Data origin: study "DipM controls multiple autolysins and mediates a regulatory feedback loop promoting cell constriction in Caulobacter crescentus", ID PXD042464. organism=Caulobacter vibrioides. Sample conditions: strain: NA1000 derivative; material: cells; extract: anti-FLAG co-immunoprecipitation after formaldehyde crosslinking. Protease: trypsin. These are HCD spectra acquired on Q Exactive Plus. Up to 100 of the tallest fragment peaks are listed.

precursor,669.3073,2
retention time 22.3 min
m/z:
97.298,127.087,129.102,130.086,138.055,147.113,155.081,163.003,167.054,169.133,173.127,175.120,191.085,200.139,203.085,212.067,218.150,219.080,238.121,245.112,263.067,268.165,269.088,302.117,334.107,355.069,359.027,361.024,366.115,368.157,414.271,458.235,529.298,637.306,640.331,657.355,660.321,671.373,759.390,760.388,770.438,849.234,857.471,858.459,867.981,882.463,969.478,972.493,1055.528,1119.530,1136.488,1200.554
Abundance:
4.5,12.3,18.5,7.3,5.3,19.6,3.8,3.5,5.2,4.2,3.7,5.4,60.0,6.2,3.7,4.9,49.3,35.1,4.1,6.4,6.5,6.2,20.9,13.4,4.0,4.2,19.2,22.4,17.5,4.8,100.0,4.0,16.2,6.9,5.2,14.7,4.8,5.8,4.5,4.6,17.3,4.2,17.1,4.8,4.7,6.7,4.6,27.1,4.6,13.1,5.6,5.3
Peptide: M(ox)AM(ox)DSLQDPVAK
Estimated probability: 99%
Modified residues: oxidation on M1 and oxidation on M3; Elemental formula: C54H92N14O21S2; Error: -0.2 ppm; Intensity explained: 70%; Bond coverage: 9 of 11; From protein: Soluble lytic murein transglycosylase SdpA (sdpA, A0A0H3C7P1); Observed mass: 1336.600 Da
What each peak is: y1-H2O (129.102), y1-NH3 (130.086), y1 (147.113), b2-CH4SO (155.081), a2 (191.085), y2-H2O (200.139), y2 (218.150), b2 (219.080), internal M(ox)D (263.067), internal PVA (268.165), b3-CH4SO (302.117), internal AM(ox)D (334.107), b3 (366.115), y4 (414.271), y5 (529.298), prec-CH4SO^2+ (637.306), y6-NH3 (640.331), y6 (657.355), y7 (770.438), y8 (857.471), y9 (972.493), y10 (1119.530)